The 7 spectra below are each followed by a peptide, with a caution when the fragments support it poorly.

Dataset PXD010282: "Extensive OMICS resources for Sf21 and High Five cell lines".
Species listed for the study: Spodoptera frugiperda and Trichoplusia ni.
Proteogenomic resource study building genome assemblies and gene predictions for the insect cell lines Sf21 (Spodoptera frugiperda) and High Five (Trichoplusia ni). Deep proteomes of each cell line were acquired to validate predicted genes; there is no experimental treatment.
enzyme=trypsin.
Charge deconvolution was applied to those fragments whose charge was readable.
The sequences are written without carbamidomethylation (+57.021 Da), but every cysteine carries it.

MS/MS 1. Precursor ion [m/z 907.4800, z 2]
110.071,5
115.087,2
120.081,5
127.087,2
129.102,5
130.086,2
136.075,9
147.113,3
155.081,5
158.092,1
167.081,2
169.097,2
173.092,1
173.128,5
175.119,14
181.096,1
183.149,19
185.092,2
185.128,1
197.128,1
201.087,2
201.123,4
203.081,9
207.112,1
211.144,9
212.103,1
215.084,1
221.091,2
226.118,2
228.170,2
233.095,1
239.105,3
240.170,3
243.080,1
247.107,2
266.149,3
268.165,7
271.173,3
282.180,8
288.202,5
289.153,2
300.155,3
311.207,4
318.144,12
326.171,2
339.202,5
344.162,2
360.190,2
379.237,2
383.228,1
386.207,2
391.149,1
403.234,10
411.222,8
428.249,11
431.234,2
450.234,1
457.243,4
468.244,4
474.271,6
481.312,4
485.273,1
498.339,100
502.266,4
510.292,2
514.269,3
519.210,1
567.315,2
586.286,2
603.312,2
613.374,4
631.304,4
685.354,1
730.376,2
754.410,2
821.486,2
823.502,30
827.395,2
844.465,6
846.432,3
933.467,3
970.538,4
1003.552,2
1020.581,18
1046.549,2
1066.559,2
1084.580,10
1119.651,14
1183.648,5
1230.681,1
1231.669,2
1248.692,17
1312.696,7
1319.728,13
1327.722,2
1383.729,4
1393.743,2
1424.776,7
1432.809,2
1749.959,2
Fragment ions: 175.119 y1 +R; 288.202 y2 +L; 498.339 y4 +PI; 823.502 y7 +PID; 970.538 y8 +M[+15.9949]; 1084.580 y9 +N; 1183.648 y10 +V; 1312.696 y11 +E; 1383.729 y12 +A; 221.091 b2 +YG; 318.144 b3 +P; 502.266 b5 +LA; 631.304 b6 +E; 730.376 b7 +V; 158.092 y1-NH3; 271.173 y2-NH3; 481.312 y4-NH3; 1020.581 y9-CH4SO; 1119.651 y10-CH4SO; 1248.692 y11-CH4SO; 1319.728 y12-CH4SO; 1432.809 y13-CH4SO; 203.081 b2-H2O; 827.395 b8-NH3; 474.271 a5; 603.312 a6; 127.087 internal GP-CO; 155.081 internal GP; 173.092 internal AE-CO; 183.149 internal PL-CO; 185.128 internal LA; 201.087 internal AE; 211.144 internal PL; 268.165 internal GPL; 282.180 internal PLA; 300.155 internal AEV; 326.171 internal PID; 339.202 internal GPLA; 411.222 internal PLAE; 510.292 internal PLAEV; 136.075 Imm-Y
Peptide call: YGPLAEVNM[+15.9949]PIDPILR, probability 99%
Molecular formula: C82H132N20O24S
Theoretical neutral mass: 1812.9444 Da
Error: +0.6 ppm
Matched intensity: 70%
Cleavages seen: 11 of 15
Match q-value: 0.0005
Residues whose order the peaks leave open: Y1-G2, P10-D12, P13-I14

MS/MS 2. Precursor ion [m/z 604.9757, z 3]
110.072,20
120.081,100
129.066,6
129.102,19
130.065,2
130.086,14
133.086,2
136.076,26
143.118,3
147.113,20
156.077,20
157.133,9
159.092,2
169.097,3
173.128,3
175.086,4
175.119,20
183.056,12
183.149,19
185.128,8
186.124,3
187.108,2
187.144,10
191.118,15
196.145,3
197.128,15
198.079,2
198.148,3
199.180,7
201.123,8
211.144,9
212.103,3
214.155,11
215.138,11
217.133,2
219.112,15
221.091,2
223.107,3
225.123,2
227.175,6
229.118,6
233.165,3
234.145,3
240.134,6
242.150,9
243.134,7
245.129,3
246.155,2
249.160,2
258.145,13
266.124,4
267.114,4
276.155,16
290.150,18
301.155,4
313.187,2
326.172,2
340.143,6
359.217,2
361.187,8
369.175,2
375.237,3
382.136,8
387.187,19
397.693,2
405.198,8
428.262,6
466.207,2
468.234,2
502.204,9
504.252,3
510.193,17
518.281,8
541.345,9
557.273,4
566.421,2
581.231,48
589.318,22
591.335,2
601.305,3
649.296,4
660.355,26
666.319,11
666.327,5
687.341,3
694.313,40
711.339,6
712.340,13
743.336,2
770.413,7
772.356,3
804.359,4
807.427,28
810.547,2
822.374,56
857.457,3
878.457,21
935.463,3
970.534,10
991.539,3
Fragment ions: 147.113 y1 +K; 276.155 y2 +E; 405.198 y3 +E; 518.281 y4 +I; 589.318 y5 +A; 660.355 y6 +A; 807.427 y7 +F; 878.457 y8 +A; 991.539 y9 +I; 382.136 b3 +DEH; 510.193 b4 +Q; 581.231 b5 +A; 694.313 b6 +L; 822.374 b7 +Q; 935.463 b8 +I; 468.234 b8++; 129.102 y1-H2O; 130.086 y1-NH3; 258.145 y2-H2O; 387.187 y3-H2O; 804.359 b7-H2O; 666.319 a6; 157.133 internal AL-CO; 185.128 internal AL; 191.118 internal AF-CO; 214.155 internal LQ-CO; 215.138 internal IE-CO; 219.112 internal AF; 225.123 internal IE-H2O; 242.150 internal LQ; 243.134 internal IE; 266.124 internal HQ; 290.150 internal AFA; 313.187 internal QAL; 361.187 internal AFAA; 466.207 internal EHQA; 110.072 Imm-H; 120.081 Imm-F
Peptide call: DEHQALQIAFAAIEEK, probability 99%
Molecular formula: C80H125N21O27
Theoretical neutral mass: 1811.9054 Da
Error: -0.1 ppm
Matched intensity: 65%
Cleavages seen: 13 of 15
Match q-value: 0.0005
Residues whose order the peaks leave open: D1-H3

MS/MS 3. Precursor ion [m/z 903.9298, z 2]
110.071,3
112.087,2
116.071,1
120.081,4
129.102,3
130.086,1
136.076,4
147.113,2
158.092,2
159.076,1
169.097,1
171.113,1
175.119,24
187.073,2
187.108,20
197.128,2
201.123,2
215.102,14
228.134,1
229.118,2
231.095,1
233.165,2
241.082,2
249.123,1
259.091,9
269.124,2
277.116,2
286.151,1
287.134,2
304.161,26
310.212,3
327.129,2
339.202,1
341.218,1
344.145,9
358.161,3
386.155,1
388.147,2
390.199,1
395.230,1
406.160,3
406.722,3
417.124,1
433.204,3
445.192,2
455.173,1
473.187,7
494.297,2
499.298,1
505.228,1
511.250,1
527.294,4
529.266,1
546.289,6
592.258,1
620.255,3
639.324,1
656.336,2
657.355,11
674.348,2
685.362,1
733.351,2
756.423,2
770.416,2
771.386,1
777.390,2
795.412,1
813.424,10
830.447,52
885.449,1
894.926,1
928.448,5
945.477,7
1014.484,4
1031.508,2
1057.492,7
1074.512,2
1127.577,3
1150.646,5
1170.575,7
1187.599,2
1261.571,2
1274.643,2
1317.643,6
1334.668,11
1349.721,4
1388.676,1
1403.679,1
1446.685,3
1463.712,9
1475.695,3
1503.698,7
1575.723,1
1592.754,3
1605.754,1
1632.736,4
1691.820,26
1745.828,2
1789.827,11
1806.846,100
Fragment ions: 175.119 y1 +R; 304.161 y2 +E; 433.204 y3 +E; 546.289 y4 +L; 830.447 y6 +QR; 945.477 y7 +D; 1074.512 y8 +E; 1187.599 y9 +L; 1334.668 y10 +F; 1463.712 y11 +E; 1592.754 y12 +E; 1691.820 y13 +V; 215.102 b2 +DV; 344.145 b3 +E; 473.187 b4 +E; 620.255 b5 +F; 1261.571 b10; 1503.698 b12 +LE; 1632.736 b13 +E; 158.092 y1-NH3; 286.151 y2-H2O; 287.134 y2-NH3; 529.266 y4-NH3; 685.362 y5-NH3; 813.424 y6-NH3; 928.448 y7-NH3; 1057.492 y8-NH3; 1170.575 y9-NH3; 1317.643 y10-NH3; 1446.685 y11-NH3; 1575.723 y12-NH3; 455.173 b4-H2O; 187.108 a2; 445.192 a4; 592.258 a5; 1475.695 a12; 894.926 prec-H2O++; 1806.846 prec; 201.123 internal VE-CO; 229.118 internal VE; 231.095 internal EE-CO; 241.082 internal EE-H2O; 249.123 internal EF-CO; 259.091 internal EE; 277.116 internal EF; 358.161 internal VEE; 388.147 internal EEF-H2O; 390.199 internal EFL; 406.160 internal EEF; 505.228 internal VEEF; 527.294 internal QRLE; 112.087 Imm-R-NH3; 120.081 Imm-F
Peptide call: DVEEFLEDQRLEER, probability 99%
Molecular formula: C76H119N21O30
Theoretical neutral mass: 1805.8432 Da
Error: +1.0 ppm
Matched intensity: 80%
Cleavages seen: 12 of 13
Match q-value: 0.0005
Residues whose order the peaks leave open: Q9-R10

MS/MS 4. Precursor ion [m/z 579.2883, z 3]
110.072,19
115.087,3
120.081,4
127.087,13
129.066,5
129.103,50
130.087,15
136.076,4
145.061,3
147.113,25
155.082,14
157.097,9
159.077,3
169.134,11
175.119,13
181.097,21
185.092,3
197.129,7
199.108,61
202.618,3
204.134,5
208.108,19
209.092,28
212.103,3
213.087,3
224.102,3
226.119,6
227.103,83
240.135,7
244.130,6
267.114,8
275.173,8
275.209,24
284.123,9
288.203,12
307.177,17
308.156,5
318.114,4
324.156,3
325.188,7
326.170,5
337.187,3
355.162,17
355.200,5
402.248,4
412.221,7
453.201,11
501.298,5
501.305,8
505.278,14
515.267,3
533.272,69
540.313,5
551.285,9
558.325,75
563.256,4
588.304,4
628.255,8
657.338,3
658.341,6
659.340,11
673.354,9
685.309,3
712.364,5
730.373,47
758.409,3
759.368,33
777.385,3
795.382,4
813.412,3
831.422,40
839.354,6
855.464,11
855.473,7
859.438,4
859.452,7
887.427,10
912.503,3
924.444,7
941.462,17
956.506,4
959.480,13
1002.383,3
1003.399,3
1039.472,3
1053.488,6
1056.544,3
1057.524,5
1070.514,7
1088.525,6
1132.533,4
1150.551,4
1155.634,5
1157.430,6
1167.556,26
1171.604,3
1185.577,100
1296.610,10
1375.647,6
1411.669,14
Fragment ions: 147.113 y1 +K; 275.209 y2 +K; 501.305 y4 +PE; 558.325 y5 +G; 673.354 y6 +D; 730.373 y7 +G; 831.422 y8 +T; 959.480 y9 +Q; 1088.525 y10 +E; 1185.577 y11 +P; 1411.669 y13 +PE; 226.119 b2 +QP; 325.188 b3 +V; 551.285 b5 +PE; 777.385 b7 +PE; 795.382 b15++; 129.103 y1-H2O; 130.087 y1-NH3; 540.313 y5-H2O; 712.364 y7-H2O; 813.412 y8-H2O; 941.462 y9-H2O; 1070.514 y10-H2O; 1167.556 y11-H2O; 1296.610 y12-H2O; 208.108 b2-H2O; 209.092 b2-NH3; 307.177 b3-H2O; 533.272 b5-H2O; 759.368 b7-H2O; 887.427 b8-H2O; 127.087 internal GP-CO; 155.082 internal GP; 159.077 internal TG; 169.134 internal PV-CO; 197.129 internal PV; 199.108 internal PE-CO; 227.103 internal PE; 284.123 internal GPE; 324.156 internal PEP; 326.170 internal VPE; 337.187 internal PEK-H2O; 355.162 internal PEQ; 355.200 internal PEK; 412.221 internal GPEK; 453.201 internal PEPE; 628.255 internal PEQTGD
Peptide call: QPVPEPEQTGDGPEKK, probability 99%
Molecular formula: C74H118N20O28
Theoretical neutral mass: 1734.8424 Da
Error: +0.4 ppm
Matched intensity: 75%
Cleavages seen: 12 of 15
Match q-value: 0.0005
Residues whose order the peaks leave open: Q1-P2, P4-E5, P13-E14

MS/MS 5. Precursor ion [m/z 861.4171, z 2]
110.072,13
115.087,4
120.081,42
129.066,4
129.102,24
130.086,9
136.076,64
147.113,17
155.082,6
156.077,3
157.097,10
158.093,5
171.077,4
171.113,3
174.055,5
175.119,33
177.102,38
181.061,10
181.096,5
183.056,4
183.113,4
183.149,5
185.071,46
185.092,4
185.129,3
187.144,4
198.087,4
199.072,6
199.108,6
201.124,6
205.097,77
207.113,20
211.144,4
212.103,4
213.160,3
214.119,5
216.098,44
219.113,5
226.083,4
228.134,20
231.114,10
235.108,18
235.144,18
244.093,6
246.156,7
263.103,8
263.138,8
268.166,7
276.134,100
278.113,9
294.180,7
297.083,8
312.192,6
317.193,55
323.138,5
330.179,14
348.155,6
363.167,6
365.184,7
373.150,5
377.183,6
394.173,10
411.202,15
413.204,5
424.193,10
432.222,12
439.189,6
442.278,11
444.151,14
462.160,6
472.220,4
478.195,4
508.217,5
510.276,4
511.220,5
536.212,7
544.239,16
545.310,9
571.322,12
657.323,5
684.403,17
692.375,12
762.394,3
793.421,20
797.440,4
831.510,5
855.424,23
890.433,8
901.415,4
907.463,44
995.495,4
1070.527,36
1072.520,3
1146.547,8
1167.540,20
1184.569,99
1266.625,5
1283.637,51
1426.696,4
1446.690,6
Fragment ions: 175.119 y1 +R; 246.156 y2 +A; 317.193 y3 +A; 432.222 y4 +D; 545.310 y5 +L; 692.375 y6 +F; 793.421 y7 +T; 907.463 y8 +N; 1070.527 y9 +Y; 1184.569 y10 +N; 1283.637 y11 +V; 1446.690 y12 +Y; 205.097 b2 +GF; 276.134 b3 +A; 158.093 y1-NH3; 890.433 y8-NH3; 1167.540 y10-NH3; 177.102 a2; 198.087 internal NT-H2O; 207.113 internal AY-CO; 214.119 internal VN; 216.098 internal NT; 219.113 internal FA; 235.108 internal AY; 235.144 internal YV-CO; 263.138 internal YV; 278.113 internal NY; 363.167 internal NTF; 377.183 internal YVN; 120.081 Imm-F; 136.076 Imm-Y
Peptide call: GFAYVNYNTFLDAAR, probability 99%
Molecular formula: C80H112N20O23
Theoretical neutral mass: 1720.8209 Da
Error: -0.7 ppm
Matched intensity: 62%
Cleavages seen: 13 of 14
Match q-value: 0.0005
Residues whose order the peaks leave open: G1-F2

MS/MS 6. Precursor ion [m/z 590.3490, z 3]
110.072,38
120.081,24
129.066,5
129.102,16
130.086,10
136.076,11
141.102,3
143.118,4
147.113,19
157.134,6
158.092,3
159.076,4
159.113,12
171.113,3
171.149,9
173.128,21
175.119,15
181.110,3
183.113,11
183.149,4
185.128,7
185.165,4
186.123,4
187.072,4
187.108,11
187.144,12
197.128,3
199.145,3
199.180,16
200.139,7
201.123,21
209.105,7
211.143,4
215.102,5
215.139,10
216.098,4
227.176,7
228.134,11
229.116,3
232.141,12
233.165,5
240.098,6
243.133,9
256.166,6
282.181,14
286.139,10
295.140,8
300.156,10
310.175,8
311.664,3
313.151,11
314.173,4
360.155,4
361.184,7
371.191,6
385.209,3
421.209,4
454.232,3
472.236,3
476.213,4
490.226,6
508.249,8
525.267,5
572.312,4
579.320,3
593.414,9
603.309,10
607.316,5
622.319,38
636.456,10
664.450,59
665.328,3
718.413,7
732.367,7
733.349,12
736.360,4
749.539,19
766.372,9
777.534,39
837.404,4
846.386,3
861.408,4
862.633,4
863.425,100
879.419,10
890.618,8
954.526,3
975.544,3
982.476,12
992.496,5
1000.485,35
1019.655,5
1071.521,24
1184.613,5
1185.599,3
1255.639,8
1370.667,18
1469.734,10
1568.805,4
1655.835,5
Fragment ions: 147.113 y1 +K; 310.175 y2 +Y; 525.267 y4 +SQ; 622.319 y5 +P; 311.664 y5++; 879.419 y7 +EQ; 992.496 y8 +L; 593.414 b5; 664.450 b6 +A; 777.534 b7 +I; 890.618 b8 +L; 1019.655 b9 +E; 129.102 y1-H2O; 130.086 y1-NH3; 421.209 y3-NH3; 732.367 y6-H2O; 733.349 y6-NH3; 861.408 y7-H2O; 175.119 b3-H2O++; 636.456 a6; 749.539 a7; 295.140 internal QPS-H2O; 313.151 internal QPS; 371.191 internal LEQ; 476.213 internal PSQY; 136.076 Imm-Y
Peptide call: LRPLLAILEQPSQYK, probability 99%
Molecular formula: C82H137N21O22
Theoretical neutral mass: 1768.0247 Da
Error: +0.3 ppm
Matched intensity: 33%
Cleavages seen: 9 of 14
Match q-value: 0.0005
Residues whose order the peaks leave open: L1-L5, S12-Q13

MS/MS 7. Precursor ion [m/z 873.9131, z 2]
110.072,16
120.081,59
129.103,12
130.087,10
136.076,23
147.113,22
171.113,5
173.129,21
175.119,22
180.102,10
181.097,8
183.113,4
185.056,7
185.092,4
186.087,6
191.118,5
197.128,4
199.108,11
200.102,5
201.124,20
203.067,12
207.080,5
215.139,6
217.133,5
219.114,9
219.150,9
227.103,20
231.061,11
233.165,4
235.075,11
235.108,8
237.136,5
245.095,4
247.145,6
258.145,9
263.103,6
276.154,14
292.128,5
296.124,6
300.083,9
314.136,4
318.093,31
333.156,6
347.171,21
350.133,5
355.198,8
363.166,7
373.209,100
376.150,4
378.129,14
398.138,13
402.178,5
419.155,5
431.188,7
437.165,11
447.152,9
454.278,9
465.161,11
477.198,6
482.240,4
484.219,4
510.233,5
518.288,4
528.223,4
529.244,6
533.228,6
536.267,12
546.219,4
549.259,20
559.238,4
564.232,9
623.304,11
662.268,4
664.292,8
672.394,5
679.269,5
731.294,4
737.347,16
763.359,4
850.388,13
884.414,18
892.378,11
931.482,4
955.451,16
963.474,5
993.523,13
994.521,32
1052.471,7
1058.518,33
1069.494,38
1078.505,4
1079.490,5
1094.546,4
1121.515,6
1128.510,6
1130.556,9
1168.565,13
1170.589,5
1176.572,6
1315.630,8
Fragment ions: 147.113 y1 +K; 1094.546 y9; 235.075 b2 +M[+15.9949]S; 398.138 b3 +Y; 129.103 y1-H2O; 130.087 y1-NH3; 518.288 y4-H2O; 207.080 a2; 120.081 Imm-F; 136.076 Imm-Y
Peptide call: M[+15.9949]SYAALSNEDIEFIK, probability 55%